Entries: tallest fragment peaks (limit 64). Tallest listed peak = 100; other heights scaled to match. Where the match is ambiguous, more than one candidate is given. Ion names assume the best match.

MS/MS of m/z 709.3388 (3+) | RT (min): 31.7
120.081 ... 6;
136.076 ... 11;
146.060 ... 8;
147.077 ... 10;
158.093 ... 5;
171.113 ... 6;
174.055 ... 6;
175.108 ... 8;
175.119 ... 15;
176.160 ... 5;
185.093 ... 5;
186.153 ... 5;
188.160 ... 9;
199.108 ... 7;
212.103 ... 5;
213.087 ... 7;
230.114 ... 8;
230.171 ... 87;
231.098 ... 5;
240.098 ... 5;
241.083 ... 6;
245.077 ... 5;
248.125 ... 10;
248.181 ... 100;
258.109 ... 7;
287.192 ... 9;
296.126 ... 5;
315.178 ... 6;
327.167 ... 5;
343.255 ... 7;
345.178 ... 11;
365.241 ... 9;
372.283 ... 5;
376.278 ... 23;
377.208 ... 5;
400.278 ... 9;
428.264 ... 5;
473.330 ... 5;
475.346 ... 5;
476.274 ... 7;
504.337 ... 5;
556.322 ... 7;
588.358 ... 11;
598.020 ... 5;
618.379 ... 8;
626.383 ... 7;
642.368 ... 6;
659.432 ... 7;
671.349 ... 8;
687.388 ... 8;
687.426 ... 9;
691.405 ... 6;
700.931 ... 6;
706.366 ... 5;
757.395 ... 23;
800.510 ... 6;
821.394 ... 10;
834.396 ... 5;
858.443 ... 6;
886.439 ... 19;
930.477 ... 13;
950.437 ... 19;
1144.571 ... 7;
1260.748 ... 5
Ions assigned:
147.077 y1
230.114 y2-H2O
230.171 tag ion
231.098 y2-NH3
248.125 y2
327.167 y3-H2O
345.178 y3
377.208 b1
476.274 b2
642.368 b4-CH4SO
706.366 b4
757.395 b5-CH4SO
821.394 b5
886.439 b6-CH4SO
950.437 b6
ID: (+229.16)-M(+15.99)VTEDEITQTESTAPTQ
Est. probability: 0.90
Runners-up: none
Modifications: a TMT 6/10/11-plex tag on the N-terminus and oxidation on M1
Molecular formula: C84[13C]4H145N20[15N]O37S
Theoretical neutral mass: 2124.9936 Da
Matched intensity: 34%
Bond coverage: 8 of 16
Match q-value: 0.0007
Species: Rattus norvegicus
Neutral mass: 2124.995 Da

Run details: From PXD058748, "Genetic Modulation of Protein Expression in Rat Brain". The specimen is from Rattus norvegicus. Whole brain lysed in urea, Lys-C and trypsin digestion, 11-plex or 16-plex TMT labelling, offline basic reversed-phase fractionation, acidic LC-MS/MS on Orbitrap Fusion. The sample: material: whole brain. Proteolysis was carried out with trypsin. Instrument and fragmentation method: Orbitrap Fusion, HCD.